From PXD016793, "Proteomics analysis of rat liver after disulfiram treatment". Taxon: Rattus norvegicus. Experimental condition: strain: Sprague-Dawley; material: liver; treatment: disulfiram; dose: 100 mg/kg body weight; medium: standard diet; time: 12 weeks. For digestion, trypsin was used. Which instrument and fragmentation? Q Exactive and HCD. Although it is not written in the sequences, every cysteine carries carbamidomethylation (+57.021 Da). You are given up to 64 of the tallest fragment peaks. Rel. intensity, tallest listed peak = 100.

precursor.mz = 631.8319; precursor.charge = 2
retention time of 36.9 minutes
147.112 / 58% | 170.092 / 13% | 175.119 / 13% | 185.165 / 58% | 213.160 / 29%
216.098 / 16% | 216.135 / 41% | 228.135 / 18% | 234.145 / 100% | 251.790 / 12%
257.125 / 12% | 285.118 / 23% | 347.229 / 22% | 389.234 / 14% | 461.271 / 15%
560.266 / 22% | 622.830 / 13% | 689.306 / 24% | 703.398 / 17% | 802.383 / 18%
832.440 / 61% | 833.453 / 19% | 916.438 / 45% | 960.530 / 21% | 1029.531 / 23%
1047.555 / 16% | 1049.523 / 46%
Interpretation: GGTSKEEINLSK
Conf.: very high
Monoisotopic mass: 1261.6514 Da | Neutral mass: 1261.649 Da | Order taken from the database: G1-T3
Matched peaks: 234.15 [y2], 832.44 [y7], 147.11 [y1], 916.44 [b9], 216.14 [y2-H2O], 689.31 [b7], 285.12 [b4-H2O], 1029.53 [b10], 560.27 [b6], 347.23 [y3], 960.53 [y8], 228.14 [internal IN], 802.38 [b8], 703.40 [y6], 216.10 [b3], 1047.56 [y9], 461.27 [y4], 622.83 [parent-H2O++]